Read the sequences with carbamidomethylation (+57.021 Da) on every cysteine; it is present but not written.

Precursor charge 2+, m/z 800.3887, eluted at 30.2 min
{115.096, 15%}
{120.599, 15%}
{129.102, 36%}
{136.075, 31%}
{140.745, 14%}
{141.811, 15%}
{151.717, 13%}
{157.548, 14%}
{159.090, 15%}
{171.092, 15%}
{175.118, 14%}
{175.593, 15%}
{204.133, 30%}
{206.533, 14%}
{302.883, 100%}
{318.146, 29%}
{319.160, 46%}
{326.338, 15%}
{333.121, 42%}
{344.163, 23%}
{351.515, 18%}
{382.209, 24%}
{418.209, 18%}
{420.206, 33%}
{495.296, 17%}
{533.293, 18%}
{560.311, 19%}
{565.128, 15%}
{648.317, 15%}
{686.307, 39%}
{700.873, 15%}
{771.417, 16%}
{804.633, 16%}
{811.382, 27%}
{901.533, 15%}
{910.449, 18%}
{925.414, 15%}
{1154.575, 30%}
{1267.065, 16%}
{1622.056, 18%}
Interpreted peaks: 129.10: y1-18, 136.08: immonium Y, 204.13: y2, 318.15: internal M[Oxidation]GI, 319.16: y3, 333.12: b4, 382.21: b5-64, 420.21: y4, 533.29: y5, 648.32: y6, 811.38: y7, 910.45: y8, 1154.58: y10
Best match: GAM[Oxidation]GIMLVYDITN[Deamidated]GK
Posterior probability: 98%
Not ruled out: none found
PTMs: oxidation on M3 and deamidation on N13
Theoretical neutral mass: 1598.7684 Da
Error: -3.5 ppm
Share of listed intensity explained: 41%
Cleavages seen: 9 of 14
Protein: Ras-related protein Rab-10 (Rab10, P61027)
Neutral mass: 1598.763 Da

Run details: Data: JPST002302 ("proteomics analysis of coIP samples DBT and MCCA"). The sample derives from Mus musculus. Conditions of this sample: genotype: wild type; treatment: anti-DBT antibody pull-down. The protease used was trypsin. Instrument = Q Exactive; fragmentation = HCD.